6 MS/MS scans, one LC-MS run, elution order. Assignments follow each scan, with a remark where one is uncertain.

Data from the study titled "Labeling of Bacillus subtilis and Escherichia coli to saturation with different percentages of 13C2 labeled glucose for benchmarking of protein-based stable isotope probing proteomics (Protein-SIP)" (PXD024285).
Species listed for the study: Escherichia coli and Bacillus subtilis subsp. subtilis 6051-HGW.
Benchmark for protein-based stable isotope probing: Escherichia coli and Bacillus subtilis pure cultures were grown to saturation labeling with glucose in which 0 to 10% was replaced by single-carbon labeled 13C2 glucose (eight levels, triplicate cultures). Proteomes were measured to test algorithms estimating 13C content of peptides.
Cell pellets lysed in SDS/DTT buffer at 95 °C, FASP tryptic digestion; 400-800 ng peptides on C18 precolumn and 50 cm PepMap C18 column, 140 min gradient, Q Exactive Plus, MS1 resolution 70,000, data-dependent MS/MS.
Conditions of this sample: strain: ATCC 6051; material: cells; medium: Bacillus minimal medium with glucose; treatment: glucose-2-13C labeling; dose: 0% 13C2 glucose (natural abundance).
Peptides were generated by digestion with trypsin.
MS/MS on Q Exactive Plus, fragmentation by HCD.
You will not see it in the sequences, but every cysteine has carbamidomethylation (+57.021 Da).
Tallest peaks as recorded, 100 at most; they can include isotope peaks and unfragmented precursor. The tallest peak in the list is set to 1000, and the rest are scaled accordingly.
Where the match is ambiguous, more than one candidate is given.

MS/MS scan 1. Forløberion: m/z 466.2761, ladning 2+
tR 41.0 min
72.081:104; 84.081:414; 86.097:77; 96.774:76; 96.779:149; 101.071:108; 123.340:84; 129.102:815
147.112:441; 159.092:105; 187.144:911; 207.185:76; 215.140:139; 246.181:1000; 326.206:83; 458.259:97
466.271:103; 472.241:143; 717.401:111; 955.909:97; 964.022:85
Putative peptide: TLKDIDVK
Confidence in the match: probable
Modifications: none | Monoisotopic mass: 930.5386 Da
Assigned peaks:
m/z 246.181: y2
m/z 187.144: a2
m/z 129.102: y1-H2O
m/z 147.112: y1
m/z 84.081: immonium K-NH3
m/z 472.241: KDID internal
m/z 215.140: b2
m/z 72.081: immonium V
m/z 458.259: b4
m/z 326.206: b3-NH3
m/z 86.097: immonium L/I

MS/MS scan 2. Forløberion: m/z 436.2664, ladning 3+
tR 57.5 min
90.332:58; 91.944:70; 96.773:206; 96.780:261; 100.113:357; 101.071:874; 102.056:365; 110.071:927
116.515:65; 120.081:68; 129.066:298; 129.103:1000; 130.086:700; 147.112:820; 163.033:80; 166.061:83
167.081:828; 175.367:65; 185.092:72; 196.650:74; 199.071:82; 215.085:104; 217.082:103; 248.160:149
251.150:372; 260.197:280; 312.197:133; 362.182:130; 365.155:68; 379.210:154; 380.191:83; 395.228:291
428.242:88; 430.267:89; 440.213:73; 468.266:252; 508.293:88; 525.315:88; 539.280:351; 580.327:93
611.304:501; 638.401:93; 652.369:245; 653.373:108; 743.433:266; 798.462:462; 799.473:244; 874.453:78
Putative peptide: QGIKEIIQHIK
Confidence in the match: likely
Assigned peaks:
m/z 129.103: y1-H2O
m/z 110.071: immonium H
m/z 101.071: a1
m/z 147.112: y1
m/z 130.086: y1-NH3
m/z 102.056: immonium E
m/z 539.280: b5-NH3
m/z 260.197: y2
m/z 652.369: b6-NH3
m/z 379.210: IQH internal
m/z 653.373: b6-NH3 iso1
m/z 638.401: y5
m/z 430.267: precursor-H2O³⁺
m/z 508.293: y4-NH3
m/z 525.315: y4

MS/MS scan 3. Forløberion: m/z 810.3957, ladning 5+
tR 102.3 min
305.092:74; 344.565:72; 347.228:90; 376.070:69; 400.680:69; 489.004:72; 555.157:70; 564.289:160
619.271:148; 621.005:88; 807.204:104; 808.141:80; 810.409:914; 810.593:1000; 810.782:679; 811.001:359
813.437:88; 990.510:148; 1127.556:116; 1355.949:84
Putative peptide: no reliable match

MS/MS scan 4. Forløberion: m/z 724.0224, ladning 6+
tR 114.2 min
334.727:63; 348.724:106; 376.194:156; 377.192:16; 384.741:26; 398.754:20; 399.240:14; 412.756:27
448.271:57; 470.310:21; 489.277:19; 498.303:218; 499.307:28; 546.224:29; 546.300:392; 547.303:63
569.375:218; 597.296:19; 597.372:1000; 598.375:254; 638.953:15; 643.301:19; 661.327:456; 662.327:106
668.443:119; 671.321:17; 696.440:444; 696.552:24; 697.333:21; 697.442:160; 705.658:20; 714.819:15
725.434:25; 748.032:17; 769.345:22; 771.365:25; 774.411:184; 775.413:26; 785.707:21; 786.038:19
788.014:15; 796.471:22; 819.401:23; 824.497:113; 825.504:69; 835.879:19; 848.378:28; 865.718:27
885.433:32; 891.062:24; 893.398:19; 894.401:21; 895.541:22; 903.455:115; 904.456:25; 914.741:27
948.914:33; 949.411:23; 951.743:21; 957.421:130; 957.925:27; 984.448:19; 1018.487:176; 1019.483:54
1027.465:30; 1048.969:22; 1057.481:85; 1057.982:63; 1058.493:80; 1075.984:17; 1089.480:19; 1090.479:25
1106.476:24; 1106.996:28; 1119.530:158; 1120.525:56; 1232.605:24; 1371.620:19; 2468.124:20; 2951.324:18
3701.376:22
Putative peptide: no peptide assigned

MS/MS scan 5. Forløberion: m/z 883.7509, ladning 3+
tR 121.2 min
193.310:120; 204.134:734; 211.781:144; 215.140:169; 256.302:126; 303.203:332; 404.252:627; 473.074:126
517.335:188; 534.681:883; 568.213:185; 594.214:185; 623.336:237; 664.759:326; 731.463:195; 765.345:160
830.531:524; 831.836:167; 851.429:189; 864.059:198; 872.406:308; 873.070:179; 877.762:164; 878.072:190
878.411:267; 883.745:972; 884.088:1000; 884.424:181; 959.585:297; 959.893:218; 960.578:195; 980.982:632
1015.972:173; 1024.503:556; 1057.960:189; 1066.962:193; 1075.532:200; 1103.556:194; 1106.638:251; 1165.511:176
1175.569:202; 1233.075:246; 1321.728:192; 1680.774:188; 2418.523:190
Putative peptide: no confident match

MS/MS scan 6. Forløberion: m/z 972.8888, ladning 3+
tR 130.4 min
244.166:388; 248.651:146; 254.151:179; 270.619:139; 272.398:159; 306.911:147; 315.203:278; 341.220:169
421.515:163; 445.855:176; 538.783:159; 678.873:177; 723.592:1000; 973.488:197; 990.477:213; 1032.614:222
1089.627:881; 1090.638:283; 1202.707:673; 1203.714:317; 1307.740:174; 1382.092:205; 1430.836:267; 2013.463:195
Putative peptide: DGINSKDFLIGTLIGGIIGATTALFLAPK
Confidence in the match: possible
Assigned peaks:
m/z 1089.627: y11
m/z 1202.707: y12
m/z 244.166: y2
m/z 1203.714: y12 iso1
m/z 1090.638: y11 iso1
m/z 315.203: y3
m/z 1032.614: y10
m/z 990.477: b9
m/z 678.873: b13-H2O²⁺
m/z 1307.740: y26-NH3²⁺
m/z 341.220: LIGG internal